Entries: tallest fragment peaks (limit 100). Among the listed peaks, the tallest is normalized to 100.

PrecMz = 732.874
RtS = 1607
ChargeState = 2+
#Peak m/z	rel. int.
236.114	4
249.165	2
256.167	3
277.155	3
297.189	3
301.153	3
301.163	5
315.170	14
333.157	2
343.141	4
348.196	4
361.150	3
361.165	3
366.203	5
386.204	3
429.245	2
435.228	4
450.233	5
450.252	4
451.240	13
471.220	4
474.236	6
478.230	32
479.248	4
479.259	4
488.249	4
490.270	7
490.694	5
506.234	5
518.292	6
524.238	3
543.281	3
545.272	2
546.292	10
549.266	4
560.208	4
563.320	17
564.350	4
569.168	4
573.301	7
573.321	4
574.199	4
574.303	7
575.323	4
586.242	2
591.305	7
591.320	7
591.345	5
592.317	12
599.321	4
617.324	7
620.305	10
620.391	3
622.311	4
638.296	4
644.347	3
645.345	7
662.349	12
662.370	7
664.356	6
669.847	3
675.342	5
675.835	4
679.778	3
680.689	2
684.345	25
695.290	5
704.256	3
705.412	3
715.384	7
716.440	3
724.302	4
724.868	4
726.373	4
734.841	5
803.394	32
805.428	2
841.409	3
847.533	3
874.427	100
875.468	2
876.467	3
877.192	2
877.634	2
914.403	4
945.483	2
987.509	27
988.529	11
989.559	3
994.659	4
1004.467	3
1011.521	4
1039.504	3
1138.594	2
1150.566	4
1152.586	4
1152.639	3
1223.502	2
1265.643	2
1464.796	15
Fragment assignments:
m/z 803.39: y9+
m/z 874.43: y10+
m/z 987.51: y11+
m/z 1150.57: y12+
m/z 315.17: b4+
m/z 478.23: b5+
m/z 591.32: b6+
m/z 662.35: b7+
m/z 386.20: y4-H2O+
m/z 573.30: b6-H2O+
m/z 644.35: b7-H2O+
m/z 715.38: b8-H2O+
m/z 450.23: a5+
m/z 563.32: a6+
m/z 256.17: internal-IAA
m/z 471.22: internal-PSGSAA
Leading candidate: SGVAYIAAPSGSAADK (90%)
PTMs: none; Matched intensity: 41%; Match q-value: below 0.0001; Protein match: Bifunctional purine biosynthesis protein ATIC (ATIC, P31939); Residues: 554-569; Species: Homo sapiens; Neutral mass: 1463.733 Da

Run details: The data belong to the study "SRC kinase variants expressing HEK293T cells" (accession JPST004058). Material from Homo sapiens was analysed. Experimental condition: strain: HEK293T; material: cell lysate; extract: TiO2 phosphopeptide enrichment. Proteins were digested with trypsin.